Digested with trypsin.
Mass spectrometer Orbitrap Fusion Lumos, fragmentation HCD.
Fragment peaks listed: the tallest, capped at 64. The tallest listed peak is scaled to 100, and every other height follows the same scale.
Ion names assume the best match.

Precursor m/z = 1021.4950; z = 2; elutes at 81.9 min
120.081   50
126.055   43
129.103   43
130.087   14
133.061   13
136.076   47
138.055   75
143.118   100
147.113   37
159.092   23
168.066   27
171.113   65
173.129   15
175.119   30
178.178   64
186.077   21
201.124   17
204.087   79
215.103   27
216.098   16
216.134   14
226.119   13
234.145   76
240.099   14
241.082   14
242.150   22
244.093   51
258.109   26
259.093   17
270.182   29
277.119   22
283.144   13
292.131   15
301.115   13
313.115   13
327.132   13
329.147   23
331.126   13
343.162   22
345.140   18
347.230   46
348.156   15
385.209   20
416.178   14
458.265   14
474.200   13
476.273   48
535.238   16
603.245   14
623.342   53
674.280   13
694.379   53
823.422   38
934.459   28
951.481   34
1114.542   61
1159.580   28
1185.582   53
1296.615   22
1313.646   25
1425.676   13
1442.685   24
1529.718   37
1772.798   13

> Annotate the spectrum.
{"y1 +K": 147.11, "y2 +S": 234.15, "y3 +I": 347.23, "y4 +E": 476.27, "y5 +F": 623.34, "y6 +A": 694.38, "y7 +E": 823.42, "y8 +Q": 951.48, "y9 +Y": 1114.54, "y10 +A": 1185.58, "y11 +Q": 1313.65, "y12 +Q(deam)": 1442.69, "y13 +S": 1529.72, "y15 +DQ": 1772.80, "b2 +GI": 171.11, "b3 +V": 270.18, "b4 +D": 385.21, "y1-H2O": 129.10, "y1-NH3": 130.09, "y2-H2O": 216.13, "y4-H2O": 458.27, "y8-NH3": 934.46, "y11-NH3": 1296.62, "a2": 143.12, "IS-CO internal": 173.13, "IS internal": 201.12, "VD internal": 215.10, "QS internal": 216.10, "DQ internal": 244.09, "Q(deam)Q internal": 258.11, "FE internal": 277.12, "YQ internal": 292.13, "DQS-H2O internal": 313.12, "QSQ(deam)-H2O internal": 327.13, "Q(deam)QA internal": 329.15, "DQS internal": 331.13, "VDQ internal": 343.16, "QSQ(deam) internal": 345.14, "EAF internal": 348.16, "SQ(deam)QA internal": 416.18, "immonium F": 120.08, "immonium Y": 136.08}

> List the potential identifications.
GIVDQSQ(deam)QAYQEAFEISK - fairly confident